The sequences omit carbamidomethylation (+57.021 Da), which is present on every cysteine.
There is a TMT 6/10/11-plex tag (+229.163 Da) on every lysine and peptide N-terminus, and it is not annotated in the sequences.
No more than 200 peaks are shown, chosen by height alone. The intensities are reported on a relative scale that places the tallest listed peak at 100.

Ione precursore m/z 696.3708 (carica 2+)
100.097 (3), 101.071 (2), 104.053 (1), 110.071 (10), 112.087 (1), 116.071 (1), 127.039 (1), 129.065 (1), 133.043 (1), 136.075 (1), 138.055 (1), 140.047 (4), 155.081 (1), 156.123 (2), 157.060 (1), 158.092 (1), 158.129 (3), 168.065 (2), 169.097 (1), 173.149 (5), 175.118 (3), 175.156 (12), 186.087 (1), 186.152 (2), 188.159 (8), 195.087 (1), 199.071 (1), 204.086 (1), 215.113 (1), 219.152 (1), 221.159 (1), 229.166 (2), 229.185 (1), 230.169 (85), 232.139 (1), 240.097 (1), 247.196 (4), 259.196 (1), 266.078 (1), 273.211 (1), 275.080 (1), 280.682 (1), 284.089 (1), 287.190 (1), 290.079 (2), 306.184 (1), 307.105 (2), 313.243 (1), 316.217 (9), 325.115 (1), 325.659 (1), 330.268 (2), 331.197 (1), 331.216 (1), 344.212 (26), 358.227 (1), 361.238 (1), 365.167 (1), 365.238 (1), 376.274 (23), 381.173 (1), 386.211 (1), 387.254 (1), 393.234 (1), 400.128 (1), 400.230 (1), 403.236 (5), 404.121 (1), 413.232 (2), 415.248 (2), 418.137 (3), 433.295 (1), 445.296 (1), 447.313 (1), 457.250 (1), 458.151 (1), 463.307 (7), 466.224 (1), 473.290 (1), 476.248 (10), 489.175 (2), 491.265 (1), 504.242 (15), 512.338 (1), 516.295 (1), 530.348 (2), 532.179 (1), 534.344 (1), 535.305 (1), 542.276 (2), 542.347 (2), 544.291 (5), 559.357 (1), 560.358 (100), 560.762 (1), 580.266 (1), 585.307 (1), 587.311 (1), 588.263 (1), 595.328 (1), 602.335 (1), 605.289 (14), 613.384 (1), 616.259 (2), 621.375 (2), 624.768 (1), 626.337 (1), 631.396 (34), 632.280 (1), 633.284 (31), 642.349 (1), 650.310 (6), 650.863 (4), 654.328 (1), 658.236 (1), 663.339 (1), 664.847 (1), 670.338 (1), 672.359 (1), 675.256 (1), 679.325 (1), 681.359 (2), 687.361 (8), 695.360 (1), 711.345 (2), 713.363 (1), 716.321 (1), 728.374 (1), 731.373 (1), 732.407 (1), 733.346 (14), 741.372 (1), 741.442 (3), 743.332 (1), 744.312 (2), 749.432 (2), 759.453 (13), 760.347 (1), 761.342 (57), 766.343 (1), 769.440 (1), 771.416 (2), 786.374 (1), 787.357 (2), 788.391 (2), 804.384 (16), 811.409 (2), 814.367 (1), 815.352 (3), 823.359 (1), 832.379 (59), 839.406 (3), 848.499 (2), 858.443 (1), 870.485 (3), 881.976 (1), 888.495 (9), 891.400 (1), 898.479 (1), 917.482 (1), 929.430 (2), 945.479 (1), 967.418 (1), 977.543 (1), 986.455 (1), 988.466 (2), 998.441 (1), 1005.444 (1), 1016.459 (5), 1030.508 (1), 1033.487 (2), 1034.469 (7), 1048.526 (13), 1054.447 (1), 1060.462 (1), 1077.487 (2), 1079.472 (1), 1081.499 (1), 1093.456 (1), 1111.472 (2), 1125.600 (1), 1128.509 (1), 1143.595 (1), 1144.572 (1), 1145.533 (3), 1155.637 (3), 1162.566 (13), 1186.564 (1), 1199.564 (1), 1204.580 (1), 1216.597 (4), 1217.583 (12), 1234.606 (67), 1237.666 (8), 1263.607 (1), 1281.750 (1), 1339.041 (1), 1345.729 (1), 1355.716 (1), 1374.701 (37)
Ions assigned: y1 +K 376.27, y2 +S 463.31, y3 +P 560.36, y4 +A 631.40, y5 +Q 759.45, y6 +E 888.50, y7 +C 1048.53, b1 +N 344.21, b2 +C 504.24, b3 +E 633.28, b4 +Q 761.34, b5 +A 832.38, b6 +P 929.43, b7 +S 1016.46, y2-H2O 445.30, y3-H2O 542.35, y4-H2O 613.38, y5-H2O 741.44, y6-H2O 870.49, y7-H2O 1030.51, b3-NH3 616.26, b4-H2O 743.33, b4-NH3 744.31, b5-H2O 814.37, b5-NH3 815.35, a1 316.22, a2 476.25, a3 605.29, a4 733.35, a5 804.38, a7 988.47, precursor-H2O²⁺ 687.36, internal-AP 169.10, internal-CE 290.08, internal-CEQ-H2O 400.13, internal-CEQ 418.14, internal-CEQA 489.18, imm. Q 101.07, imm. C(cam) 133.04, cleaved tag 230.17
Best match: NCEQAPSK (0.99)
Theoretical neutral mass: 1390.7280 Da | Precursor mass error: -0.7 ppm | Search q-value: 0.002 | Protein: EGF-like domain-containing protein (NEMVEDRAFT_v1g197208, A7RHH9) | Residues: 631-638 | Species: Nematostella vectensis | Neutral mass: 1390.727 Da | Order not shown by the fragments: none

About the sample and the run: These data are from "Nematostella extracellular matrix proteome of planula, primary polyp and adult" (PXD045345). The analysed material came from Nematostella vectensis. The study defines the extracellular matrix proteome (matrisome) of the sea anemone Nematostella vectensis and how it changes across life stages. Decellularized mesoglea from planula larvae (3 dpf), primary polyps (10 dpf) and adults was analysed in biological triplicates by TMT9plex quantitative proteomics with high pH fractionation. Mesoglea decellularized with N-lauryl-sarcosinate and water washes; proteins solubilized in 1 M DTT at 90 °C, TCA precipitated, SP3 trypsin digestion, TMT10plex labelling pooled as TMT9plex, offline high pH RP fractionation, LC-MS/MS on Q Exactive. Conditions of this sample: material: decellularized mesoglea (extracellular matrix). The proteins underwent trypsin digestion. Analysis was carried out on Q Exactive.